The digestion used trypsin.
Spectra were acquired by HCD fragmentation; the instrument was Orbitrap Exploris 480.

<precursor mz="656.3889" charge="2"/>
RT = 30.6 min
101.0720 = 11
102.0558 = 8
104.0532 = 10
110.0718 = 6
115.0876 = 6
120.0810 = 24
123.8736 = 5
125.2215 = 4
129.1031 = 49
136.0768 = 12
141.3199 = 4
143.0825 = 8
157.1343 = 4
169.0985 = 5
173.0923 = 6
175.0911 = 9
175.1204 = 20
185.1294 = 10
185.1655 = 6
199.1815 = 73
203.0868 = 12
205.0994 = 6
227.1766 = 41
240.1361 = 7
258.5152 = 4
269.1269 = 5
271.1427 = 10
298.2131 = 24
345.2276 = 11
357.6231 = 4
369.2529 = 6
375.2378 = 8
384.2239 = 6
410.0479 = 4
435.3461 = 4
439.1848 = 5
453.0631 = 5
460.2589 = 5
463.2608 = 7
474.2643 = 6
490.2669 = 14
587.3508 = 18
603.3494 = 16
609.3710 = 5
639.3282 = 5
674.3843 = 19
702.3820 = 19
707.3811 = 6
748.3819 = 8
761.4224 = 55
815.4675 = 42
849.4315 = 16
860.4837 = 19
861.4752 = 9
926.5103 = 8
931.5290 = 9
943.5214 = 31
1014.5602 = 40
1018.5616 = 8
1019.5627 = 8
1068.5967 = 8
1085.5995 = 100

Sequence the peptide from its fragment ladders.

Taking the precursor at m/z 656.3889 with its charge of 2+, we get a neutral mass of 1310.763 Da.

Beginning at water plus a proton (19.018), read the y ions from the C-terminus:
y1 175.1204: +156.1026 = R
y3 345.2276: +170.1072 = possibly A + V, or G + L/I
y4 474.2643: +129.0367 = E
y5 587.3508: +113.0865 = L/I
y6 702.3820: +115.0312 = D
y7 815.4675: +113.0855 = L/I
y8 943.5214: +128.0539 = Q
y9 1014.5602: +71.0388 = A
y10 1085.5995: +71.0393 = A
Between the last y ion and the whole peptide (MH+): 226.17 = possibly L/I + L/I

Reading the b ions from the N-terminus, with a proton (1.007) as the start:
b2 227.1766: +226.1693 = possibly L/I + L/I
b3 298.2131: +71.0365 = A
b4 369.2529: +71.0398 = A

Combined: [226.1693]AAQLDLE[170.1072]R. These steps give only the mass of each gap. L = Leu or Ile.

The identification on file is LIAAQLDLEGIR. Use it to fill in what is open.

- LI: calculated 226.168, observed 226.1693
- GI: calculated 170.106, observed 170.1072
Peptide mass: 1310.756 Da (calculated).

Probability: 99%
Fragment matches: immonium Q (101.0720), immonium E (102.0558), int AA-CO (115.0876), int AA (143.0825), int IA-CO (157.1343), y1 (175.1204), int IA (185.1294), a2 (199.1815), b2 (227.1766), int AAQ (271.1427), b3 (298.2131), y3 (345.2276), b4 (369.2529), int IAAQ (384.2239), y8-H2O++ (463.2608), y4 (474.2643), y5 (587.3508), y6 (702.3820), y7 (815.4675), y8-NH3 (926.5103), y8 (943.5214), y9 (1014.5602), y10 (1085.5995)